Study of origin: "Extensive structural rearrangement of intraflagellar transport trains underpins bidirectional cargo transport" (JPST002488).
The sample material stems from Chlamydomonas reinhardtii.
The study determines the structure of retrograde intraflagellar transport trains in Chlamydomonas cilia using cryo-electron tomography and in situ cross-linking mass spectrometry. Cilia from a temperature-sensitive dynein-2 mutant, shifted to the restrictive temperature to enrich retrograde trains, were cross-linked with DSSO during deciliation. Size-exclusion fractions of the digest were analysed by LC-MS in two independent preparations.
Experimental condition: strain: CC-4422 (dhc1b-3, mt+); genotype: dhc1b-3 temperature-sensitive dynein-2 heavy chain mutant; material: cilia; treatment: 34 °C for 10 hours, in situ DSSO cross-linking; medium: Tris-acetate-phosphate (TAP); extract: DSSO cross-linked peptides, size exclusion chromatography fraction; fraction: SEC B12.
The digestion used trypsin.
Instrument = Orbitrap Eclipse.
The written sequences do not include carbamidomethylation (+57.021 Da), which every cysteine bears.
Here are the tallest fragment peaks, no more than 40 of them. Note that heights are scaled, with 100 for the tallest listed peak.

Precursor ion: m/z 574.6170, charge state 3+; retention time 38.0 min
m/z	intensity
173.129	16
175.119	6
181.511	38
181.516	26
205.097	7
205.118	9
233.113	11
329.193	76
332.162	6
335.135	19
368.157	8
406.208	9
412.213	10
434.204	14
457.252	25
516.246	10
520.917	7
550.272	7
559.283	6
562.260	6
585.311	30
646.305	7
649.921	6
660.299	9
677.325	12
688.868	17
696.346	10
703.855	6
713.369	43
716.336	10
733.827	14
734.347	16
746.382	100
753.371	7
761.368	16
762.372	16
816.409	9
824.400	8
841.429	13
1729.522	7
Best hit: YGNVTAAGFQQQQPGR [99%]
Elemental formula: C74H112N24O24; Matched intensity: 47%; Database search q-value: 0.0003; Protein: Uncharacterized protein (CHLRE_12g555850v5, A8IYR6); Taxon: Chlamydomonas reinhardtii; Precursor neutral mass: 1720.829 Da; Residues the ladder does not order: Y1-N3, T5-A7, P14-G15
Labelled peaks: y1 175.119, y3 329.193, y4 457.252, y5 585.311, y6 713.369, y7 841.429, b3 335.135, b4 434.204, b7 677.325, b8 734.347, y6-NH3 696.346, y7-NH3 824.400, y10-NH3 2+ 550.272, b7-NH3 660.299, b8-H2O 716.336, a4 406.208, internal-GF 205.097